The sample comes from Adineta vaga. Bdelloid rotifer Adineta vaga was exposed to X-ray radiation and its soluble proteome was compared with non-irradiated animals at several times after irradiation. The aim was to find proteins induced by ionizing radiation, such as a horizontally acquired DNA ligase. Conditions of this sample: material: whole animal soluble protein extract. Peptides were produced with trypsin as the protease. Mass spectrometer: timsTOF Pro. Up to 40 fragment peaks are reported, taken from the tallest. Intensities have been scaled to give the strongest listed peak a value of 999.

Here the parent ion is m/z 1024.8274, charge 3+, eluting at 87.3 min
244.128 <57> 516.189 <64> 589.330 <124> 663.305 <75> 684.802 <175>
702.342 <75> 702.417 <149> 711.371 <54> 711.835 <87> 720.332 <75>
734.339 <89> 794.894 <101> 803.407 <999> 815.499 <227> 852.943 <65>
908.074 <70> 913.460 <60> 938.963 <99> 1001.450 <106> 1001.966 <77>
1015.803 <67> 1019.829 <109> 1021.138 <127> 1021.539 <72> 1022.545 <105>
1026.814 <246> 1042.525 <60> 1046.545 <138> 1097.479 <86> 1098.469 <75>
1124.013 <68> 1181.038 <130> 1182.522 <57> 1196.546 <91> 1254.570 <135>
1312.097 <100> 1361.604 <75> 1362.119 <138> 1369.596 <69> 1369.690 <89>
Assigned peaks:
589.330 y5
702.417 y6 +L
815.499 y7 +I
711.371 y12^2
1097.479 b10
1196.546 b11 +V
First choice: VASIMC[+57.0215]SYNAVN[+0.9840]GVPSC[+57.0215]GNKFILETIAR
P(correct): 0.70